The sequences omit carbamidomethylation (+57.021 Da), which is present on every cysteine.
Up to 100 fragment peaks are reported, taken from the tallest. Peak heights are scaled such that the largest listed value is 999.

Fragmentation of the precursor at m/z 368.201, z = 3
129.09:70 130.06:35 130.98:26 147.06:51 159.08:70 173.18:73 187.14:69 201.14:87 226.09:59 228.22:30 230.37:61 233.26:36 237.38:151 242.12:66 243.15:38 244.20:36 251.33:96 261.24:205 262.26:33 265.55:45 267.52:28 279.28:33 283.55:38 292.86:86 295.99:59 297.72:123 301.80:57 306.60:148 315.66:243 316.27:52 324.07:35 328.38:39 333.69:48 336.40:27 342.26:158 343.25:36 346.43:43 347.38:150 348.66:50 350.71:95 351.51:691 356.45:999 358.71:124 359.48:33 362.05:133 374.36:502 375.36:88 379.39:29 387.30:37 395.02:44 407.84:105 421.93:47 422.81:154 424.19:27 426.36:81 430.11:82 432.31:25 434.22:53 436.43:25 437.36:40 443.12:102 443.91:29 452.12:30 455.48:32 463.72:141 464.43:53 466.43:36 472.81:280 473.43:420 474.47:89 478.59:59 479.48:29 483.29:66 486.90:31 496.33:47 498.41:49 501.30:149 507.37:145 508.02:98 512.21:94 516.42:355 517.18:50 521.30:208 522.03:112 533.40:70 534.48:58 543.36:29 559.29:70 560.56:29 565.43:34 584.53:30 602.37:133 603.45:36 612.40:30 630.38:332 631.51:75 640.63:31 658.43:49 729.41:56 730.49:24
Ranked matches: {"ASRGEEVLNK": "near certain, 99%"}
Matched intensity: 45%
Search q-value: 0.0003
Observed mass: 1101.581 Da
Order not fixed by the main ion series: R3-E5, N9-K10
Peak assignments: {"b_2": 159.08, "y_4++": 237.38, "b_5++": 251.33, "y_2": 261.24, "y_5-H2O++": 292.86, "b_6++ or y_8+++": 315.66, "b_7-H2O++ or y_3-H2O": 356.45, "y_3": 374.36, "y_3 13C": 375.36, "y_8++": 472.81, "y_4": 473.43, "y_4 13C": 474.47, "b_5": 501.30, "y_9-H2O++": 507.37, "y_9++": 516.42, "y_5": 602.37, "y_5 13C": 603.45, "b_6": 630.38, "b_6 13C": 631.51, "b_7": 729.41, "b_7 13C": 730.49}

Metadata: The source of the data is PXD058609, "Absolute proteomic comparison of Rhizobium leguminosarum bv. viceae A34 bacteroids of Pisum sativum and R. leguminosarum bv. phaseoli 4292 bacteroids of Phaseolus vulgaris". Recorded for this sample: material: root nodule bacteroids. Digestion: trypsin. These are CID spectra acquired on LTQ Orbitrap. Fragment masses are of low resolution, good to about 0.5 m/z.